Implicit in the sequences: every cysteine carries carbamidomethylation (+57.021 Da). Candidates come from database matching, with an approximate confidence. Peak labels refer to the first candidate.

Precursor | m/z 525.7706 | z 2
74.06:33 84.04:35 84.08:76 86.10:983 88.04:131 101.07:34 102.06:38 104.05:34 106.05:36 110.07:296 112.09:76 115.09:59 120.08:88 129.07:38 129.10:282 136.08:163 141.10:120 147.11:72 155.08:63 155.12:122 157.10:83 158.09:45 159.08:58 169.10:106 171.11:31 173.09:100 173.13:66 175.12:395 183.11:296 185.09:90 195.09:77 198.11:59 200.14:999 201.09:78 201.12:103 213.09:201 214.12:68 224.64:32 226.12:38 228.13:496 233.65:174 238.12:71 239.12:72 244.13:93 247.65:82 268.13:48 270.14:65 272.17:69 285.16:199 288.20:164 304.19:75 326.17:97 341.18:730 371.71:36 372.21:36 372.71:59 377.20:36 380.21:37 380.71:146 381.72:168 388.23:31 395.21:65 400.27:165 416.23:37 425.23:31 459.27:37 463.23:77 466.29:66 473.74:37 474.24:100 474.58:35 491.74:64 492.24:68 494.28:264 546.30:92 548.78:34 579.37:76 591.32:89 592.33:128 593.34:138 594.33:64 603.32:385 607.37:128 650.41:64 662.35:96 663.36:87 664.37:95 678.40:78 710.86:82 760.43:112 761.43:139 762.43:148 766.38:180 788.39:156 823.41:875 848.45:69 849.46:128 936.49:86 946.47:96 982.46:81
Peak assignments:
ion	m/z
y1	175.12
y3	388.23
y4	459.27
y5	546.30
y6	603.32
y7	766.38
y8	823.41
y9	936.49
b2	228.13
b3	285.16
y1-NH3	158.09
b3-NH3	268.13
a2	200.14
immonium L/I	86.10
immonium R-NH3	112.09
immonium Y	136.08
Candidate: NLGYGSAVNR
Certainty: 99%
Modifications: none
Calculated monoisotopic mass: 1049.5254 Da
Intensity explained: 38%
Cleavages seen: 8 of 9
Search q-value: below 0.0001
From protein: dTDP-Rha:a-D-GlcNAc-diphosphoryl polyprenol, a-3-L-rhamnosyl transferase (FRAAL1254, Q0RRA5)
Protein positions: 80-89
Protein's organism: Frankia alni
Precursor neutral mass: 1049.527 Da
Order not fixed by the main ion series: V8-N9

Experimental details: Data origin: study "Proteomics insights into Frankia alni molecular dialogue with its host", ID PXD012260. Source organism: Frankia alni ACN14a. Sample details: strain: ACN14a. Digest: trypsin. Which instrument? Q Exactive.